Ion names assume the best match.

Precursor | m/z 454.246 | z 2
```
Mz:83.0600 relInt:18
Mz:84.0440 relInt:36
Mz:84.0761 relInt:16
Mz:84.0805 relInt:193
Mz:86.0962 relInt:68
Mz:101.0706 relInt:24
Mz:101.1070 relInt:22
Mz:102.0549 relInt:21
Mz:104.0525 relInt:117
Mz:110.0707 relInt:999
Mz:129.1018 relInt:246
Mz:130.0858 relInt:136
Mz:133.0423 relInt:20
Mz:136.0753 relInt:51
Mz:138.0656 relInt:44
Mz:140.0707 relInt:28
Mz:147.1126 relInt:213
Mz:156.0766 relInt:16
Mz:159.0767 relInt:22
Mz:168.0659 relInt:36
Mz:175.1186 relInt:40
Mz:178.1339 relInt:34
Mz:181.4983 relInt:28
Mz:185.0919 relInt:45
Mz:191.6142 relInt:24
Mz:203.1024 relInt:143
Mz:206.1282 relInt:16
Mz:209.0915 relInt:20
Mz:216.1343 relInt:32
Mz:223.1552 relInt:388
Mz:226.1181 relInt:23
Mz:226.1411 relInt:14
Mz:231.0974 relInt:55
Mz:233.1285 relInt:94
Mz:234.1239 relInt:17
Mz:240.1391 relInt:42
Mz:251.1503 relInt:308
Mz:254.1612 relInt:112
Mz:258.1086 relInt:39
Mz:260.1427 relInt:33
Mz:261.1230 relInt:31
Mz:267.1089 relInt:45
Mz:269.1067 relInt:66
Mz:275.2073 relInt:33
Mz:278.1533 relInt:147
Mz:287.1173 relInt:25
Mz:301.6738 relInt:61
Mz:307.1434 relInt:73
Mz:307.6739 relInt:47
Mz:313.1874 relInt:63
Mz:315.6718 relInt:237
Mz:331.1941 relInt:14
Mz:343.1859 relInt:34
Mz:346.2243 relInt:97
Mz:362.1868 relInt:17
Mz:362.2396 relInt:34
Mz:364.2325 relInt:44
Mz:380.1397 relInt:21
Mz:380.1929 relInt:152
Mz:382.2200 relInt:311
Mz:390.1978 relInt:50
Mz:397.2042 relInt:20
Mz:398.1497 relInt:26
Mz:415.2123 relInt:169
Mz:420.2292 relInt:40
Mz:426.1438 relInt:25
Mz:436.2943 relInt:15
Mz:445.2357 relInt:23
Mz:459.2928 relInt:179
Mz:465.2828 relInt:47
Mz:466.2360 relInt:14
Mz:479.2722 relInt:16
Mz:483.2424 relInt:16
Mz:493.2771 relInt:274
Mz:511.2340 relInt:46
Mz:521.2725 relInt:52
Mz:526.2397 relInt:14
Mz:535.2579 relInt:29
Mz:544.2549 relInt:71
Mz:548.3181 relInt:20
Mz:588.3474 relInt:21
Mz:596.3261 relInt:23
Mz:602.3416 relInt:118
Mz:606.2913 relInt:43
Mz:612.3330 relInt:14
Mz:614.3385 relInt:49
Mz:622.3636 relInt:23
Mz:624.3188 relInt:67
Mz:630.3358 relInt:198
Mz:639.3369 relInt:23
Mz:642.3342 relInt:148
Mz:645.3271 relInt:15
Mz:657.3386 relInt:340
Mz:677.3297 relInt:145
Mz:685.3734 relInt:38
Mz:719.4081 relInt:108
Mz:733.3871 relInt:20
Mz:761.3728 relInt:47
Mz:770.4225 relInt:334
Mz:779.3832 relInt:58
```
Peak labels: 147.1126 y1, 278.1533 y2, 415.2123 y3, 544.2549 y4, 657.3386 y5, 770.4225 y6, 251.1503 b2, 364.2325 b3, 493.2771 b4, 630.3358 b5, 315.6718 b5^2+, 761.3728 b6, 129.1018 y1-18, 130.0858 y1-17, 260.1427 y2-18, 397.2042 y3-18, 526.2397 y4-18, 346.2243 b3-18, 223.1552 a2, 465.2828 a4, 602.3416 a5, 445.2357 prec-18^2+, 267.1089 EH internal, 269.1067 HM internal, 380.1397 EHM-18 internal, 380.1929 LEH internal, 398.1497 EHM internal, 511.2340 LEHM internal, 84.0440 imm. E-18, 84.0805 imm. K-17, 86.0962 imm. L/I, 101.1070 imm. K, 102.0549 imm. E, 104.0525 imm. M, 110.0707 imm. H
Top hit: HLLEHMK
Chance of being right: 99%
Explained intensity: 64%; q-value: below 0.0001; Organism: Toxoplasma gondii; Measured neutral mass: 906.477 Da; Stretches of unproven order: none

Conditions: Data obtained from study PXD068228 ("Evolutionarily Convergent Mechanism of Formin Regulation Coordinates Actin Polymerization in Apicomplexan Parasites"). This sample is of Toxoplasma gondii ME49 origin. Conditions of this sample: strain: ME49; extract: in-gel tryptic digest. enzyme=trypsin. Acquisition instrument: Orbitrap Eclipse.